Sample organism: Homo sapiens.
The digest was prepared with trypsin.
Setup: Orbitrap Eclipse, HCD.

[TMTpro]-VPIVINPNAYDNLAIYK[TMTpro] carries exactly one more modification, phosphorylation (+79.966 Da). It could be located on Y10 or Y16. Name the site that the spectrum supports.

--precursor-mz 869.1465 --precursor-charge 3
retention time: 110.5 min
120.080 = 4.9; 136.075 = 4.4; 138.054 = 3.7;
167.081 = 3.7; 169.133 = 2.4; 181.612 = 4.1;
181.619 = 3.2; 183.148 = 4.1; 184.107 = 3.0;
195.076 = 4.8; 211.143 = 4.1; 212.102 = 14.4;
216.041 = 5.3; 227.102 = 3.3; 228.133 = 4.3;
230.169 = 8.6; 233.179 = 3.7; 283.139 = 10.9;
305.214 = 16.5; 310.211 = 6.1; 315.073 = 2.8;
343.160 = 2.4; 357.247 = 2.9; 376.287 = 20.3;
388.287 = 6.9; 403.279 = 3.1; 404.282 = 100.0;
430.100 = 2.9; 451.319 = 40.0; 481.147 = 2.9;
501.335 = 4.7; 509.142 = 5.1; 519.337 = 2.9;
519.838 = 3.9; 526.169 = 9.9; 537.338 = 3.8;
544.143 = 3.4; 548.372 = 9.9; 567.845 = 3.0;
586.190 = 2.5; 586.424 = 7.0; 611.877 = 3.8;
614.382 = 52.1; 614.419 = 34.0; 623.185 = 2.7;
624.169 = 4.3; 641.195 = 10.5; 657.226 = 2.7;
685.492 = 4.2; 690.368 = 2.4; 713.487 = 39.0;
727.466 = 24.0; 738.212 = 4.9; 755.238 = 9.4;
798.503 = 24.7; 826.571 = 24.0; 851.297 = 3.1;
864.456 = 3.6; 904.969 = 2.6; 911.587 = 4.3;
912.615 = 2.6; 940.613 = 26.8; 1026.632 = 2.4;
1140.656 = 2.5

site: Y10 | peptide: [TMTpro]-VPIVINPNAY[Phospho]DNLAIYK[TMTpro]. The ion evidence from y(2)+ at 614.382, y(3)+ at 727.466 and y(4)+ at 798.503 matches a modified Y10 and not a modification on Y16.

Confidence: 99%
Fragment annotation: [(404.28, "b(1)+"), (614.38, "y(2)+"), (451.32, "y(1)+"), (713.49, "b(4)+"), (614.42, "b(3)+"), (940.61, "b(6)+"), (798.50, "y(4)+"), (826.57, "b(5)+"), (727.47, "y(3)+"), (376.29, "a(1)+"), (305.21, "tag ion"), (212.10, "internal NP"), (283.14, "internal PNA"), (641.20, "internal PNAY[Phospho]D"), (526.17, "internal PNAY[Phospho]"), (755.24, "internal PNAY[Phospho]DN"), (586.42, "a(3)+"), (310.21, "internal PIV"), (216.04, "Imm-Y(ph)"), (501.34, "b(2)+"), (136.08, "Imm-Y"), (911.59, "y(5)+"), (228.13, "internal IN"), (685.49, "a(4)+"), (211.14, "internal PI"), (183.15, "internal PI-CO"), (537.34, "internal PIVIN"), (544.14, "internal NAY[Phospho]D"), (184.11, "internal NP-CO"), (430.10, "internal AY[Phospho]D"), (315.07, "internal AY[Phospho]"), (912.62, "a(6)+"), (1140.66, "y(7)+"), (586.19, "internal Y[Phospho]DNL"), (343.16, "internal DNL")]